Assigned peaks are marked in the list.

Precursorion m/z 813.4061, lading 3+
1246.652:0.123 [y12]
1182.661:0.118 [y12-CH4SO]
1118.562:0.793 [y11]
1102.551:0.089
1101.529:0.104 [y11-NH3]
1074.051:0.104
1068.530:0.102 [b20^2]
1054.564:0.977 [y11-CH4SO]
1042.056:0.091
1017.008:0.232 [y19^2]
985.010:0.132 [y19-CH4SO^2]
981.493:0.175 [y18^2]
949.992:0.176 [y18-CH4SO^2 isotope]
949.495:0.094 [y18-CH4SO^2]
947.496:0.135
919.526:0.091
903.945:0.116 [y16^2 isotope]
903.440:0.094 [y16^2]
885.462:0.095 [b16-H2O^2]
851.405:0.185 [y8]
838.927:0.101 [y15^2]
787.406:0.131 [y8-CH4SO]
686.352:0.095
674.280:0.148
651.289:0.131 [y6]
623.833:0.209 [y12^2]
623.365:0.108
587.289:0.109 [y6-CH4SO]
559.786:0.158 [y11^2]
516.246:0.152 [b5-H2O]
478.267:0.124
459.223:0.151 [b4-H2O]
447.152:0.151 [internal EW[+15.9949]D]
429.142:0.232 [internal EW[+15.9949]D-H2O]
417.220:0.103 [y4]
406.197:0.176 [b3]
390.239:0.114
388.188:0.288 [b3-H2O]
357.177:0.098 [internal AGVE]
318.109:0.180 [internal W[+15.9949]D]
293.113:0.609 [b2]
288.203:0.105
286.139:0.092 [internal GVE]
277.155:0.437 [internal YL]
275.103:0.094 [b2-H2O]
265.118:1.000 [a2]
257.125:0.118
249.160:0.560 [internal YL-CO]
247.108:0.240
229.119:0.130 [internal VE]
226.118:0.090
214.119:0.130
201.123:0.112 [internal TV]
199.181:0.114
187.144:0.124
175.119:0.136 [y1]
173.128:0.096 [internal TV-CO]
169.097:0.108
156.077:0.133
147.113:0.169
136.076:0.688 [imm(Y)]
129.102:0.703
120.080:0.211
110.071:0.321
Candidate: EYLAGVEW[+15.9949]DIKPGITVSM[+15.9949]GGQR
Est. probability: 70%
Alternative assignments: something else, probability 30%
Measured neutral mass: 2437.196 Da

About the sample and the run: Source organism: Prevotella intermedia ATCC 25611 = DSM 20706. Sample conditions: strain: ATCC 25611; medium: brain-heart infusion and tryptic soy broth with hemin, vitamin K and cysteine; time: 24 h growth. Proteolytic enzyme: trypsin. The instrument in this experiment was Orbitrap Fusion Lumos.